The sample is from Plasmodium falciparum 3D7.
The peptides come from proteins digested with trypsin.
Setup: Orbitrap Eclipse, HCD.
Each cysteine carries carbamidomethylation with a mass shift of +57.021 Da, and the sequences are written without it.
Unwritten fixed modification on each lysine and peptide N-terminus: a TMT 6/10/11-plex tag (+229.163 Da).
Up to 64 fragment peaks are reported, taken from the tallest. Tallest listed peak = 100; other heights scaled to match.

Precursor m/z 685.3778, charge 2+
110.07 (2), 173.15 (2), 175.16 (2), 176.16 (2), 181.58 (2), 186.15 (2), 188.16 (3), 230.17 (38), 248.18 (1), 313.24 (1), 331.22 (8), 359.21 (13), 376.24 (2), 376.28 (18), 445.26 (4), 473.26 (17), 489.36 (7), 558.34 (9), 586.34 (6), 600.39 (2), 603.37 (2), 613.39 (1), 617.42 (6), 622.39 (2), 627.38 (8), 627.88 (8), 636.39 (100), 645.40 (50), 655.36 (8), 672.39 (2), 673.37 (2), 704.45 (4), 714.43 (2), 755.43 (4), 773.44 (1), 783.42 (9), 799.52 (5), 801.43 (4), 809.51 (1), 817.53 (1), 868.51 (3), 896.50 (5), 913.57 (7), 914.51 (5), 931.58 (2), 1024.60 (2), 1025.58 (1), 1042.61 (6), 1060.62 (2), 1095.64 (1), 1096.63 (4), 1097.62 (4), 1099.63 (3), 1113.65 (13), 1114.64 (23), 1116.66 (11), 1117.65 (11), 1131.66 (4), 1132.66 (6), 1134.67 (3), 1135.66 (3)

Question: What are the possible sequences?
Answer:
1) ENIS[+79.9663]QLK - very strong

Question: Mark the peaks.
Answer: 230.17 = tag ion, 331.22 = a1, 359.21 = b1, 376.28 = y1, 445.26 = a2, 473.26 = b2, 489.36 = y2, 558.34 = a3, 586.34 = b3, 600.39 = y3-17, 617.42 = y3, 636.39 = precursor-98^2, 655.36 = b4-98, 783.42 = b5-98, 799.52 = y5-98, 896.50 = b6-98, 913.57 = y6-98

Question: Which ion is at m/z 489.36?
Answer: That's y2 at m/z 489.36, in other words the last 2 residues (LK), charge 1+.

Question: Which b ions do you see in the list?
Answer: b1, b2 and b3.